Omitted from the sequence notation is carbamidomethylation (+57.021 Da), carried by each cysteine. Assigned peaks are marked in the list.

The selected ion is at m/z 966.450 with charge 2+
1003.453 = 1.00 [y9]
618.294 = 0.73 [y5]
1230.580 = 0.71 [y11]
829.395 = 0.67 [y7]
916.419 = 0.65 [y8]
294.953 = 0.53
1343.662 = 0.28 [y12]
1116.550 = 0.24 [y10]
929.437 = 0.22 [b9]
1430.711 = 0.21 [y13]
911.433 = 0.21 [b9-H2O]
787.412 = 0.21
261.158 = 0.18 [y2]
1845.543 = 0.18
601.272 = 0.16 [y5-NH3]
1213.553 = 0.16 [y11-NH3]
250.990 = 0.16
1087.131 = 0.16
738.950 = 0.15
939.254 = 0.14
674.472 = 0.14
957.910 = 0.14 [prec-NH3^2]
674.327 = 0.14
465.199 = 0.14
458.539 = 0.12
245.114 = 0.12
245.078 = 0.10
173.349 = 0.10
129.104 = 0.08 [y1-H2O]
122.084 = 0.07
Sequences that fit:
1. N[+0.9840]GNTNSLNLSSPNPMENK (prob. 0.75)
2. NGN[+0.9840]TNSLNLSSPNPMENK (prob. 0.15)
3. NGNTN[+0.9840]SLNLSSPNPMENK (prob. 0.05)
Taxon: Homo sapiens

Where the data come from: The material is from Homo sapiens. The peptides result from digestion with trypsin. The fragmentation method was HCD.